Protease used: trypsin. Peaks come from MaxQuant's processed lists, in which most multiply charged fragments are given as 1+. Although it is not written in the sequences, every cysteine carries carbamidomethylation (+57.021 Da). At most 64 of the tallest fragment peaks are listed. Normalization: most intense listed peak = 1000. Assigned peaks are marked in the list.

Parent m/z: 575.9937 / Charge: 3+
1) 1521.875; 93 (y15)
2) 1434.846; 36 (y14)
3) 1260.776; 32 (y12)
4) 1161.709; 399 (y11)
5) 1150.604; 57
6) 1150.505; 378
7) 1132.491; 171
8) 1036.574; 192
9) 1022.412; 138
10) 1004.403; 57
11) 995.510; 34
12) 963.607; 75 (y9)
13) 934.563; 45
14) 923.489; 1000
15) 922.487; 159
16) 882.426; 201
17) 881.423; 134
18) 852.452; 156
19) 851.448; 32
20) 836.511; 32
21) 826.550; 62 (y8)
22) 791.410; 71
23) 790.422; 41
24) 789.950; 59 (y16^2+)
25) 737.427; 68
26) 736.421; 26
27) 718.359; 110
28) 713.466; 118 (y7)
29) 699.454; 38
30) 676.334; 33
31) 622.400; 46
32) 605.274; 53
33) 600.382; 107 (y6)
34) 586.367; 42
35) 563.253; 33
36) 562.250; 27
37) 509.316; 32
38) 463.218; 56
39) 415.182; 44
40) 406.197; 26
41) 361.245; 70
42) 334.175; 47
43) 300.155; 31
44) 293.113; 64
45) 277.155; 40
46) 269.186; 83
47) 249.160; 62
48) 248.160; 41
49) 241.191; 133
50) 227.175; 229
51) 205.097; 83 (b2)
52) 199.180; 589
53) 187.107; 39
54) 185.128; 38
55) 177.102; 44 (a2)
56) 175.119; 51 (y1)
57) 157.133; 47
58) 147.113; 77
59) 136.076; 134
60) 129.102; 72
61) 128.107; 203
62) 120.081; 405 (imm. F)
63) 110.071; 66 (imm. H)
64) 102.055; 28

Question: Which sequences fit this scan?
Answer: FGSSSVPTHLIGAALLR
Conf.: confident

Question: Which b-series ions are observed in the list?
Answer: b2.

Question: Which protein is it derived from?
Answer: Multisubstrate pseudouridine synthase 7 (LOC104221770, A0A1U7VTI6, Nicotiana sylvestris), residues 361 to 377; number of other genes with the same peptide: 2.

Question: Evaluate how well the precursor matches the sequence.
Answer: The calculated m/z comes out at 575.9931, for an error of +1.1 ppm.

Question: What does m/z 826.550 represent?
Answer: At m/z 826.550: y8, corresponding to the last 8 residues (LIGAALLR), charge 1+.